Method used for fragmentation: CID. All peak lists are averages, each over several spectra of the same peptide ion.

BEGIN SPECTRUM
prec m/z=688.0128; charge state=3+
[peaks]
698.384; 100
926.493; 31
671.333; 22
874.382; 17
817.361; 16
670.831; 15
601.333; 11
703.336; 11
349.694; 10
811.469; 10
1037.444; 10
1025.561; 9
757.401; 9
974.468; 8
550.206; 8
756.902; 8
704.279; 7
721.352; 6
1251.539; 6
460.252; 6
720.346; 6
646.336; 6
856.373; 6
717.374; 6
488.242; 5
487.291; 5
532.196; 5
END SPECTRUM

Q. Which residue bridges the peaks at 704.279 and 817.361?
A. The interval measures 113.082 and matches leucine or isoleucine (L/I), residue mass 113.084.

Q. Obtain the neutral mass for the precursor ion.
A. 2061.017 Da, where the mass equals 3 times (m/z − 1.00728).

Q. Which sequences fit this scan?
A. ESFADPGLGYVDIPNAQIR
Match confidence: 99%

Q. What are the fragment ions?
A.
487.29 y4
601.33 y5
698.38 y6
349.69 y6++
811.47 y7
926.49 y8
1025.56 y9
756.90 y14++
550.21 b5
704.28 b7
817.36 b8
874.38 b9
1037.44 b10
1251.54 b12
532.20 b5-H2O
856.37 b9-H2O
488.24 int PGLGY
757.40 y14++ M+1

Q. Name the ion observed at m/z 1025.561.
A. That peak, m/z 1025.561, is y9: the last 9 residues (VDIPNAQIR), charge 1+.